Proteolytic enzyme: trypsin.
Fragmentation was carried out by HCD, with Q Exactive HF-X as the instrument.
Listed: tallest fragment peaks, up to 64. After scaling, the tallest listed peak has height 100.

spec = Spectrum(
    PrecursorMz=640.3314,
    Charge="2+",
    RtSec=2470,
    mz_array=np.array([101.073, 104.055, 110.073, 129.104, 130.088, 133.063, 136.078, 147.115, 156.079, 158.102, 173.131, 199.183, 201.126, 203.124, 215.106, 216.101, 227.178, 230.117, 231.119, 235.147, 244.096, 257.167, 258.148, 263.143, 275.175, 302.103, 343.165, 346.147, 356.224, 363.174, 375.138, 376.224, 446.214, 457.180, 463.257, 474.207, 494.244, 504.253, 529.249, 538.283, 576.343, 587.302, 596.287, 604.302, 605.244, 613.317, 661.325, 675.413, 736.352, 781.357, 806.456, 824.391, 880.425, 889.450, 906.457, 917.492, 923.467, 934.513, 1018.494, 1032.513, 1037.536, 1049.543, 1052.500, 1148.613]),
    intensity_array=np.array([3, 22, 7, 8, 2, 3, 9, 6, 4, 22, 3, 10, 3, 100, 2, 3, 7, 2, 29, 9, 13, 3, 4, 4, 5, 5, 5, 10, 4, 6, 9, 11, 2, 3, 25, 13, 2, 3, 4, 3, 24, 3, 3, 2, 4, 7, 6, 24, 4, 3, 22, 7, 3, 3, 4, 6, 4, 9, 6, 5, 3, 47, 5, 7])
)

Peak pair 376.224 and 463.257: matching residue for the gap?
Difference 87.033, in line with serine (S) (residue mass 87.032).

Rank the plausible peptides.
1. MVDQMVLSTQK, probability 0.99

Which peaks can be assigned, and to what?
immonium Q: 101.073
immonium M: 104.055
y1-H2O: 129.104
y1-NH3: 130.088
y1: 147.115
internal LS-CO: 173.131
internal LS: 201.126
a2: 203.124
internal VD: 215.106
internal DQ-CO: 216.101
internal TQ: 230.117
b2: 231.119
internal DQ: 244.096
y2-NH3: 258.148
y2: 275.175
internal VDQ: 343.165
b3: 346.147
internal DQM: 375.138
y3: 376.224
a4: 446.214
b4-NH3: 457.180
y4: 463.257
b4: 474.207
y5: 576.343
b5: 605.244
y6: 675.413
y7: 806.456
y8-NH3: 917.492
y8: 934.513
y9-NH3: 1032.513
y9: 1049.543
y10: 1148.613
Apparently also in the isolation window: IIEVYGPESSGK [z=2] - b2 227.178, b3 356.224, y6 604.302, y7 661.325, y8 824.391, y10 1052.500